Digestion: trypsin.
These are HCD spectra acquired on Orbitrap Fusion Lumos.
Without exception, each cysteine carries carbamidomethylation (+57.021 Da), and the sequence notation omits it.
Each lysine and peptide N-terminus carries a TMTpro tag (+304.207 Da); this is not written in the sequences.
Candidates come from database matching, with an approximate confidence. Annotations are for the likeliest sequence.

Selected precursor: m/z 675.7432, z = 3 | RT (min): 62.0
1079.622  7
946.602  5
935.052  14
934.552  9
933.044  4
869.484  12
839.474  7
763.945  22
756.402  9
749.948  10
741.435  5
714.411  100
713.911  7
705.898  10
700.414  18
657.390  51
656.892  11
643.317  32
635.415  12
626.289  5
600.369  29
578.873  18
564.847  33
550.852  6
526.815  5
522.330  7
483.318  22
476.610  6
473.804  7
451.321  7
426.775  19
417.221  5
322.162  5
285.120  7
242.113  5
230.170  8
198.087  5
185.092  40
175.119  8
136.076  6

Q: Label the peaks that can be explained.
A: 175.119 (y1) | 322.162 (y5++) | 417.221 (y3) | 473.804 (b6++) | 522.330 (b7++) | 578.873 (b8++) | 626.289 (y5-NH3) | 635.415 (b9++) | 643.317 (y5) | 756.402 (y6) | 869.484 (y7) | 946.602 (b6) | 1079.622 (y9)

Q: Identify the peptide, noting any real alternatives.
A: RSIVVSPILIPENQR 0.99

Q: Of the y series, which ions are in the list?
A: y1, y3, y5, y6, y7 and y9.

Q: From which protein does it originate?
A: Cadherin-13 (Cdh13, Q9WTR5), residues 138 to 152 (shared; other genes: 2).

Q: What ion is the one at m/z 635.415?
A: That peak, m/z 635.415, is b9++: the first 9 residues (RSIVVSPIL), charge 2+.